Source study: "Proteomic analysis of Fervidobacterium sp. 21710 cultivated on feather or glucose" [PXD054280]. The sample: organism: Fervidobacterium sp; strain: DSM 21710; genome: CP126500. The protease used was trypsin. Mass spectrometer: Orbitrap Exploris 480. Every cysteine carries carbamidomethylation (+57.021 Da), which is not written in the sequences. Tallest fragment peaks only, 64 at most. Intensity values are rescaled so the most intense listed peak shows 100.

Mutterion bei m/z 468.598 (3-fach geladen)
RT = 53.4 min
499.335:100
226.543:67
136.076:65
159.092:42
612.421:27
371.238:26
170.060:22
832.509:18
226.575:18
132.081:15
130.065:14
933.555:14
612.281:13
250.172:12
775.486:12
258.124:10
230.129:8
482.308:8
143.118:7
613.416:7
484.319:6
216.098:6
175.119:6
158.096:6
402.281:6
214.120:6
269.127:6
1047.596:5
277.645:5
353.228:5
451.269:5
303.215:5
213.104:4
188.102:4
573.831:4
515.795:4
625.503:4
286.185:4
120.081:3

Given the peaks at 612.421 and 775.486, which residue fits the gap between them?
Gap of 163.065 observed, consistent with residue mass 163.063 for tyrosine (Y).

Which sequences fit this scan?
WAVNTGYLPVRK
Reliability: 99%

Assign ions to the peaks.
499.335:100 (y4)
226.543:67 (n/a)
136.076:65 (imm(Y))
159.092:42 (imm(W))
612.421:27 (y5)
371.238:26 (n/a)
170.060:22 (n/a)
832.509:18 (y7)
226.575:18 (n/a)
132.081:15 (n/a)
130.065:14 (n/a)
933.555:14 (y8)
612.281:13 (b6-NH3)
250.172:12 (y4^2+)
775.486:12 (y6)
258.124:10 (b2)
230.129:8 (a2)
482.308:8 (y4-NH3)
143.118:7 (n/a)
613.416:7 (n/a)
484.319:6 (n/a)
216.098:6 (NT internal)
175.119:6 (n/a)
158.096:6 (n/a)
402.281:6 (y3)
214.120:6 (VN internal)
269.127:6 (n/a)
1047.596:5 (y9)
277.645:5 (n/a)
353.228:5 (PVR internal)
451.269:5 (n/a)
303.215:5 (y2)
213.104:4 (n/a)
188.102:4 (NT-CO internal)
573.831:4 (y10^2+)
515.795:4 (y9-NH3^2+)
625.503:4 (n/a)
286.185:4 (y2-NH3)
120.081:3 (n/a)

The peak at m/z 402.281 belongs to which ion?
What appears at m/z 402.281 is y3, namely the last 3 residues (VRK), charge 1+.

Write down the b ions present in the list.
b2.

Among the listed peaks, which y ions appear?
y2, y3, y4, y5, y6, y7, y8, y9 and y10.